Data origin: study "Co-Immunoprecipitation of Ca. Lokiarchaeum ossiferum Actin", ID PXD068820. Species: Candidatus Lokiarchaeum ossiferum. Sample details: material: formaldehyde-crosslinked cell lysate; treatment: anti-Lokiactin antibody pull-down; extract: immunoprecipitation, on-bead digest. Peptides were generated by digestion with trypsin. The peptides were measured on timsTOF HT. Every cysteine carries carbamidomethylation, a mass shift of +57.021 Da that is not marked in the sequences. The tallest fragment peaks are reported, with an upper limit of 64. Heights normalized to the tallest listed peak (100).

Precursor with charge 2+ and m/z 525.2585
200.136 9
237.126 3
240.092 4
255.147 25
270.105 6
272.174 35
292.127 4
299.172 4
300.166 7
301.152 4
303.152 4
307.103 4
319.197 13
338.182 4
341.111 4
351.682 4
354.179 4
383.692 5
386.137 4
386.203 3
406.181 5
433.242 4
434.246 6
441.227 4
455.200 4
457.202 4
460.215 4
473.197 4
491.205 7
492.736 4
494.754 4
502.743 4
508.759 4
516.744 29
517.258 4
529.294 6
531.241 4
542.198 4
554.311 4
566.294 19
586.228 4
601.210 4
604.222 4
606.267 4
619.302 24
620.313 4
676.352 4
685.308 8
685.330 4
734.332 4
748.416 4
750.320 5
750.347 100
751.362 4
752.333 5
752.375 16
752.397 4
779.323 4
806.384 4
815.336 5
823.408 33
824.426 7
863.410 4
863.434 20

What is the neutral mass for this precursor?
With 1.00728 as the proton mass, (m/z − 1.00728) × 2 = 1048.502 Da.

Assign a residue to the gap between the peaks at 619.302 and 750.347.
The match is methionine (M): gap 131.045, residue mass 131.040.

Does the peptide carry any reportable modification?
None.

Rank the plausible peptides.
#1 WLMADNTAK: 0.99

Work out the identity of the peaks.
y7	750.347
a2	272.174
p-NH3++	516.744
y6	619.302
y8	863.434
y3	319.197
b2	300.166
b7-NH3	815.336
y4	433.242
y6-H2O++	301.152
y5-NH3	531.241